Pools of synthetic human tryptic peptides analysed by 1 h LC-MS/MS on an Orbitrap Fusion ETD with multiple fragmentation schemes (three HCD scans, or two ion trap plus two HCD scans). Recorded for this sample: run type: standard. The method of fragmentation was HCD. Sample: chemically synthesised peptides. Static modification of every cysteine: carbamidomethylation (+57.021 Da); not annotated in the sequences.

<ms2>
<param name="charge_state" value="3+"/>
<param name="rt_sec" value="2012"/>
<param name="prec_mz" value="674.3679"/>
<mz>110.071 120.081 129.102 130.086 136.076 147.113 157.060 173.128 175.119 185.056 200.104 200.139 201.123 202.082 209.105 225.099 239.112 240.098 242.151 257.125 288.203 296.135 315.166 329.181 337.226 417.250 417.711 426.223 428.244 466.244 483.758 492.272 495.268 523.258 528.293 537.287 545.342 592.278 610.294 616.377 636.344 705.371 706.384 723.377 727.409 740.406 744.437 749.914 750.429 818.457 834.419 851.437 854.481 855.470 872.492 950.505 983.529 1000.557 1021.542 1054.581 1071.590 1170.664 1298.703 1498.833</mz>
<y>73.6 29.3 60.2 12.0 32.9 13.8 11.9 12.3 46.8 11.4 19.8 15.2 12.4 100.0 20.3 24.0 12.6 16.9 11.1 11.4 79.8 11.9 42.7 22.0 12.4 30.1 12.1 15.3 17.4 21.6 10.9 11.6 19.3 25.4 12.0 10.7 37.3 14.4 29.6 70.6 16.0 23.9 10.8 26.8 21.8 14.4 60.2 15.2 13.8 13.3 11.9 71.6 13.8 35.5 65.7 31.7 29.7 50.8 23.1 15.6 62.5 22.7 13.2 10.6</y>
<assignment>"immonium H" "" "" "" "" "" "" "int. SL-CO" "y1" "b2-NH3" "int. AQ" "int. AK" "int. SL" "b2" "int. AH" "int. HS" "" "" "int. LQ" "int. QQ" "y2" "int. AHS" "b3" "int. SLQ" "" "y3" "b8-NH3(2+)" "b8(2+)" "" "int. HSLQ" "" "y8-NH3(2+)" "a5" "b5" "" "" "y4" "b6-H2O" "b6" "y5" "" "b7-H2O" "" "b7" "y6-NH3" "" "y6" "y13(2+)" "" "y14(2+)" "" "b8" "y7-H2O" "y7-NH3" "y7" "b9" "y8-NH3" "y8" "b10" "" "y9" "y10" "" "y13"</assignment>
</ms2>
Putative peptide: SNLAHSLQVAQQQAKELR
Posterior probability: 0.99
Modified residues: none; Elemental formula: C85H145N29O28; Calculated mass: 2020.0814 Da; Matched intensity: 80%; Measured neutral mass: 2020.082 Da